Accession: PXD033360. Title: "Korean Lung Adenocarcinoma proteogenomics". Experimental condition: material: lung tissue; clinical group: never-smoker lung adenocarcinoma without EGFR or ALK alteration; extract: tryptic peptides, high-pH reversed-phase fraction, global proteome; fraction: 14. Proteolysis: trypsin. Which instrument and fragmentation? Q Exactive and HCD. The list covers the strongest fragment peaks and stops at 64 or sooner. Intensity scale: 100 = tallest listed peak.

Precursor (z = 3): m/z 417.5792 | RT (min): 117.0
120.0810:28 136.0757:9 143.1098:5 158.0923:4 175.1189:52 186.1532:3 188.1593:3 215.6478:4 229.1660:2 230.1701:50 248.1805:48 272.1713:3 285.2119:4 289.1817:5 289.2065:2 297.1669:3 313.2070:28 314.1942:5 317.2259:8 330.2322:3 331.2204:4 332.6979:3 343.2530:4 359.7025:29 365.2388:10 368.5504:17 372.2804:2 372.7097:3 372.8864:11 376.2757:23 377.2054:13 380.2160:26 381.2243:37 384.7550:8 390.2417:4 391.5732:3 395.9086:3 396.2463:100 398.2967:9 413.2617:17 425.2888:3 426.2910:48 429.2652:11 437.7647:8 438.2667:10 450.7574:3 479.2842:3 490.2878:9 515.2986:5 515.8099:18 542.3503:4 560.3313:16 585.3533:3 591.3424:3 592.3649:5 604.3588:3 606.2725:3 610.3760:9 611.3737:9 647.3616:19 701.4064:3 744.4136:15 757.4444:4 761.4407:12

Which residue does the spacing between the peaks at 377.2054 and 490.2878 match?
They sit 113.0824 apart, and that matches leucine or isoleucine (L/I) (residue mass 113.0841).

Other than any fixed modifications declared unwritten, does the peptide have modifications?
Yes; a TMT 6/10/11-plex tag on the N-terminus and oxidation on M1.

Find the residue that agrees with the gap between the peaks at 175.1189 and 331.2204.
The spacing comes out at 156.1015. That corresponds to arginine (R), residue mass 156.1011.

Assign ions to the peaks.
175.1189 y1 +R | 331.2204 y2 +R | 215.6478 y3^2 +V | 289.1817 y4^2 +F | 332.6979 y5^2 +S | 761.4407 y6 +P | 381.2243 y6^2 | 437.7647 y7^2 +L | 377.2054 b1 +[+229.1629]-M[+15.9949] | 490.2878 b2 +L | 158.0923 y1-17 | 313.2070 y2-18 | 314.1942 y2-17 | 413.2617 y3-17 | 560.3313 y4-17 | 647.3616 y5-17 | 744.4136 y6-17 | 372.7097 y6-17^2 | 426.2910 b2-64 | 610.3760 b4-64 | 757.4444 b5-64 | 396.2463 prec-64^3 | 120.0810 imm F | 230.1701 tag ion

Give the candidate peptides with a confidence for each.
[+229.1629]-M[+15.9949]LPSFVRR [very high]

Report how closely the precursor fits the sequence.
The mass error is -0.8 ppm, as the calculated m/z is 417.5795.

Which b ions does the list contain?
b1 and b2.

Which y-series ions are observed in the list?
y1, y2, y3, y4, y5, y6 and y7.

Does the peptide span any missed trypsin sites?
The chain stayed uncut after R7, which makes 1.